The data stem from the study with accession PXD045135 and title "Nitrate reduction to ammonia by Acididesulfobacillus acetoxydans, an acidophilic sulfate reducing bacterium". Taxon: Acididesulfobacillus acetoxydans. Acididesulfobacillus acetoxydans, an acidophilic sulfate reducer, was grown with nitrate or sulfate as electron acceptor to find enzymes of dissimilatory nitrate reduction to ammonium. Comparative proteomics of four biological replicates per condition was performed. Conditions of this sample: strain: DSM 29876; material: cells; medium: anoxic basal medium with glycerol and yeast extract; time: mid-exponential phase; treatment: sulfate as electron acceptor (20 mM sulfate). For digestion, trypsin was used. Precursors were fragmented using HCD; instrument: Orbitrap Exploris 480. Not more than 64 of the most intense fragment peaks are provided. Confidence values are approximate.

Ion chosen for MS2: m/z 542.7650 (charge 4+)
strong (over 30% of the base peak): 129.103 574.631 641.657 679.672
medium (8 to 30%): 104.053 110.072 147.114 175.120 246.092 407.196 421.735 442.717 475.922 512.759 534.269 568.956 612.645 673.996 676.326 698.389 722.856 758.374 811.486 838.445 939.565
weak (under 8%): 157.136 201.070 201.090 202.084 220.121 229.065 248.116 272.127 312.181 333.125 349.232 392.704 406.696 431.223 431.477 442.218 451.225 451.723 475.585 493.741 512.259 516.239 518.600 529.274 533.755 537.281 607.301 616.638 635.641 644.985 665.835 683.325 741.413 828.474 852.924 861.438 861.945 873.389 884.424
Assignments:
  175.120 y(1) +R
  421.735 y(8) 2+
  475.585 y(13) 3+
  518.600 y(14) 3+ +E
  861.438 y(16) 2+ +PA
  574.631 y(16) 3+
  612.645 y(17) 3+ +N
  641.657 y(18) 3+ +S
  679.672 y(19) 3+ +N
  246.092 b(2) +MN
  333.125 b(3) +S
  852.924 y(16)-NH3 2+
  229.065 b(2)-NH3
  201.090 int(AE)
  202.084 int(NS)
  104.053 Imm-M
  475.922 y(13) 3+ isotope
  861.945 y(16) 2+ isotope
Interpretation: MNSNPAEERPAESAAPGRQR [very likely]
PTMs: none
Molecular formula: C86H142N32O32S
Theoretical neutral mass: 2167.0189 Da
Cleavages seen: 8 of 19